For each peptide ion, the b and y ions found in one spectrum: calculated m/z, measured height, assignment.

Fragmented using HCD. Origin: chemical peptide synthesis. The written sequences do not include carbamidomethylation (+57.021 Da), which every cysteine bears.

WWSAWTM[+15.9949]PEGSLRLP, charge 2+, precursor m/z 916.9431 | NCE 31
116.071: 2 (y1)
229.155: 2 (y2)
373.166: 37 (b2)
385.256: 7 (y3)
460.198: 12 (b3)
498.340: 3 (y4)
531.235: 6 (b4)
585.372: 2 (y5)
642.393: 15 (y6)
651.829: 3 (y11(2+))
717.314: 3 (b5)
868.489: 100 (y8)
1015.524: 17 (y9)
1116.572: 34 (y10)
1302.651: 16 (y11)
1373.688: 9 (y12)
1460.720: 23 (y13)

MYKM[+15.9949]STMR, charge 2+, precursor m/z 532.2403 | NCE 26
175.119: 10 (y1)
295.111: 17 (b2)
385.188: 90 (y6(2+))
423.206: 18 (b3)
466.720: 41 (y7(2+))
641.275: 100 (y5)
769.370: 42 (y6)
932.433: 10 (y7)

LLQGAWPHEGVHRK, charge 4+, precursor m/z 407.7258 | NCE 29
147.113: 19 (y1)
227.175: 9 (b2)
303.214: 3 (y2)
320.510: 4 (y8(3+))
431.736: 40 (y7(2+))
440.273: 7 (y3)
480.262: 100 (y8(2+))
573.302: 14 (y9(2+))
596.363: 15 (y5)
637.331: 18 (y11(2+))
725.405: 18 (y6)

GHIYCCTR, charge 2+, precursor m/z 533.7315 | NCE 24
175.119: 1 (y1)
195.088: 100 (b2)
276.167: 1 (y2)
308.172: 52 (b3)
436.197: 4 (y3)
436.691: 1 (y6(2+))
471.235: 6 (b4)
505.221: 13 (y7(2+))
596.228: 19 (y4)
631.266: 2 (b5)
759.291: 93 (y5)
791.296: 1 (b6)
872.375: 93 (y6)
892.344: 1 (b7)

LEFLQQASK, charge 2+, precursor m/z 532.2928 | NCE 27
147.113: 2 (y1)
234.145: 6 (y2)
243.134: 61 (b2)
281.153: 1 (y5(2+))
305.182: 5 (y3)
337.695: 1 (y6(2+))
390.202: 13 (b3)
411.229: 13 (y7(2+))
433.241: 10 (y4)
475.751: 1 (y8(2+))
503.286: 2 (b4)
561.299: 23 (y5)
631.345: 1 (b5)
674.383: 26 (y6)
759.404: 1 (b6)
821.452: 100 (y7)
830.441: 1 (b7)
917.473: 1 (b8)
950.494: 18 (y8)

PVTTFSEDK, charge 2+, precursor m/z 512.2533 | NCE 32
147.113: 13 (y1)
197.128: 36 (b2)
262.140: 17 (y2)
298.176: 9 (b3)
391.182: 8 (y3)
399.224: 3 (b4)
478.214: 22 (y4)
625.283: 20 (y5)
726.330: 22 (y6)
827.378: 100 (y7)
877.394: 1 (b8)
926.447: 27 (y8)